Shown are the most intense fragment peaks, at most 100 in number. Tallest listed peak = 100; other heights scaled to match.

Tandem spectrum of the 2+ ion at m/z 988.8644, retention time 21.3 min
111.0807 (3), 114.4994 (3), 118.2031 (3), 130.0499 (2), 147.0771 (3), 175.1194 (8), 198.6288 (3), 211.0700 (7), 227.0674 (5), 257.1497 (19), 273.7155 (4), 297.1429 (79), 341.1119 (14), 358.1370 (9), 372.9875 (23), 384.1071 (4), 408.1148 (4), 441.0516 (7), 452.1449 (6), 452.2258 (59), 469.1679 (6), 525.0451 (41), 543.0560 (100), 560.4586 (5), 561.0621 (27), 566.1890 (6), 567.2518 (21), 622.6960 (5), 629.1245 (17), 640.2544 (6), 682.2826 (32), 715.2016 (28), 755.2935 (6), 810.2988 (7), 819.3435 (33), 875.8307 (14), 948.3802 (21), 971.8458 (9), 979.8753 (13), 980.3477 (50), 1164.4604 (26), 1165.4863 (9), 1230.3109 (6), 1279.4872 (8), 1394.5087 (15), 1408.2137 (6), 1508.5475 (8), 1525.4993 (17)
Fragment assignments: y(1) = 175.1194, y(4) = 452.2258, y(5) = 567.2518, y(6) = 682.2826, y(7) = 819.3435, y(8) = 948.3802, y(10) = 1164.4604, y(11) = 1279.4872, y(11)^2+ = 640.2544, y(12) = 1394.5087, y(13) = 1508.5475, y(15)^2+ = 875.8307, b(2) = 227.0674, b(3) = 341.1119, b(4) = 469.1679, b(13) = 1525.4993, y(14)-NH3^2+ = 810.2988, b(4)-NH3 = 452.1449, b(5)-NH3 = 566.1890, p-NH3^2+ = 980.3477, internal DNQ = 358.1370
Candidate sequences:
* [-17.0265]-QDNQNDDSEEHDDGGYR (0.99)
PTMs: cyclisation to pyroglutamate on the N-terminus | Formula: C76H105N25O38 | Calculated monoisotopic mass: 1975.7052 Da | Share of listed intensity explained: 46% | From protein: tRNA:m(4)X modification enzyme TRM13 homolog (TRMT13, Q9NUP7) | Protein positions: 390-406 | Organism: Homo sapiens | Measured neutral mass: 1975.714 Da | Order taken from the database: Q1-D2, S8-E9, G14-Y16

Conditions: Origin (species): Homo sapiens. enzyme=trypsin. Precursor fragmentation: HCD.